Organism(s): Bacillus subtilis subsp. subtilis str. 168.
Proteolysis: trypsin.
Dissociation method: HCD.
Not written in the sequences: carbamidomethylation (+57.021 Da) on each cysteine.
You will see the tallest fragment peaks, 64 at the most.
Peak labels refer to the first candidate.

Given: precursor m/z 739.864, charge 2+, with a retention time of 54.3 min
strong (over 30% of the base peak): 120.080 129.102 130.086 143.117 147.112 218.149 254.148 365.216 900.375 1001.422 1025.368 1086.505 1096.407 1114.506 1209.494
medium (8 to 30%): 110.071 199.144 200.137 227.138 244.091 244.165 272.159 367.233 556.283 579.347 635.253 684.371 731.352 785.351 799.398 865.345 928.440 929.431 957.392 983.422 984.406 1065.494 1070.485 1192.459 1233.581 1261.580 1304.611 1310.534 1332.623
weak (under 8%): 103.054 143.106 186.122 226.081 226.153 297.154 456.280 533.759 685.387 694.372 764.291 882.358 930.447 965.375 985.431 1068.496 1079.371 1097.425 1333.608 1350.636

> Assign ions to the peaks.
120.080 imm F, 129.102 y1-H2O, 130.086 y1-NH3, 147.112 y1, 200.137 y2-H2O, 218.149 y2, 226.081 b2-H2O, 244.091 b2, 365.216 y3, 556.283 b5, 579.347 y5, 694.372 y6, 731.352 precursor-NH3++, 785.351 b8, 882.358 b9-H2O, 900.375 b9, 1001.422 b10, 1086.505 a11, 1114.506 b11, 1233.581 a12, 1261.580 b12

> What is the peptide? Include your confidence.
ENVGRGGDDTLFAK (prob. 99%)

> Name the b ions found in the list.
b2, b5, b8, b9, b10, b11 and b12.

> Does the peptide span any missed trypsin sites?
1 left uncut: after R5.